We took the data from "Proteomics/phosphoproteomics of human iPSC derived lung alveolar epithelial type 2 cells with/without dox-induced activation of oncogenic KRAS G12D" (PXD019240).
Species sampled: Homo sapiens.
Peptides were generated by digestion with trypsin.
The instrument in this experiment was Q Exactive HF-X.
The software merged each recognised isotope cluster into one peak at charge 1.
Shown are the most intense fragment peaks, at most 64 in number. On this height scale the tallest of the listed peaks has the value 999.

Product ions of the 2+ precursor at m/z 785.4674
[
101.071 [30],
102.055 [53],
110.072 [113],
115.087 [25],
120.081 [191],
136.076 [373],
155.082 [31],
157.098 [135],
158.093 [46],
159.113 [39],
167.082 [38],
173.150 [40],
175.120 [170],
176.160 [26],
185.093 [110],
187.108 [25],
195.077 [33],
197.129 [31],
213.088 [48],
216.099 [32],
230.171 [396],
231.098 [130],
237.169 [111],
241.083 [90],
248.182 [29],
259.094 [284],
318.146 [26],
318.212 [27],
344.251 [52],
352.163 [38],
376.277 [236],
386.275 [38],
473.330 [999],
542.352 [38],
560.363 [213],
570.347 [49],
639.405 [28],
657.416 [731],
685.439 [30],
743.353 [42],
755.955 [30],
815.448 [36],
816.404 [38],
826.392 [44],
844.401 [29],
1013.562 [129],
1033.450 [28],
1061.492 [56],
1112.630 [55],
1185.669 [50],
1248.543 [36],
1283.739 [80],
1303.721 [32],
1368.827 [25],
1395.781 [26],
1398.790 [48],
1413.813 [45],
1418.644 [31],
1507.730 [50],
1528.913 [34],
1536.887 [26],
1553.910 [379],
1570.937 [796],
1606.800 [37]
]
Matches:
1. [TMT6plex]-RQELEQVLGIR [fairly confident]
Molecular formula: C65[13C]4H121N20[15N]O20 | Mass error: +0.1 ppm | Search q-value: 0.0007 | Source protein: SWI/SNF-related matrix-associated actin-dependent regulator of chromatin subfamily D member 2 (SMARCD2, Q92925) | Residues: 519-529 | Organism: Homo sapiens
Marked peaks: 101.071 [imm. Q] | 102.055 [imm. E] | 158.093 [y1-NH3] | 175.120 [y1] | 230.171 [cleaved tag] | 386.275 [b1] | 685.439 [y6] | 1013.562 [b6] | 1112.630 [b7]